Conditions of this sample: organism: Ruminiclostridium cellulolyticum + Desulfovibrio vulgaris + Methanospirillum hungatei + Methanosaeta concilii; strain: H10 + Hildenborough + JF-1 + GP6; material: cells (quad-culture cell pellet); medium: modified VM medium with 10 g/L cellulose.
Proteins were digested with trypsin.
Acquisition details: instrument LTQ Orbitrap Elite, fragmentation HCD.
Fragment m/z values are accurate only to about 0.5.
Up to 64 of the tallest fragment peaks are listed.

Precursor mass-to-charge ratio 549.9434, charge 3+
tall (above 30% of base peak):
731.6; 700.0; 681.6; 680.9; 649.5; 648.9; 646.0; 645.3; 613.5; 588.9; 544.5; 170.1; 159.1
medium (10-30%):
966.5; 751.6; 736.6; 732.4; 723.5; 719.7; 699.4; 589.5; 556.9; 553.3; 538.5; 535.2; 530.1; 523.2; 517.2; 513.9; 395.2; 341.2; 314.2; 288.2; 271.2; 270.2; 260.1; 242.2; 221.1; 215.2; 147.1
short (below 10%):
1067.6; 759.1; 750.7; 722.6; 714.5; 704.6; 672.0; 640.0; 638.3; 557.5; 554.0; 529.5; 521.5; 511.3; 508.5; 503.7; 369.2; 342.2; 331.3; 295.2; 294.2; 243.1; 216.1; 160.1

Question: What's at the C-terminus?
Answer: Lysine, i.e. K.

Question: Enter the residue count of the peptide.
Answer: Its length is 14 residues.

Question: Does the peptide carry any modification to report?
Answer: The answer is yes: oxidation on M13.

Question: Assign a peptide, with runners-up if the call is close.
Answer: WTALAVRPDQDTM[+15.9949]K (prob. 99%)

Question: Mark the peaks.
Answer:
| m/z | ion |
|---|---|
| 147.1 | y1 |
| 159.1 | Imm-W |
| 260.1 | a2 |
| 270.2 | b2-H2O |
| 288.2 | b2 |
| 294.2 | y2 |
| 331.3 | a3 |
| 341.2 | b3-H2O |
| 395.2 | y3 |
| 503.7 | y8^2 |
| 553.3 | y9^2 |
| 588.9 | y10^2 |
| 638.3 | y5 |
| 645.3 | y11^2 |
| 680.9 | y12^2 |
| 731.6 | y13^2 |
| 751.6 | b13^2 |

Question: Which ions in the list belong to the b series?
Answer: b2 and b13.

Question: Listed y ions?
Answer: y1, y2, y3, y5, y8, y9, y10, y11, y12 and y13.

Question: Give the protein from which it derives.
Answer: Glucanase (Ccel_0732, B8I7V4, Ruminiclostridium cellulolyticum), residues 464 to 477.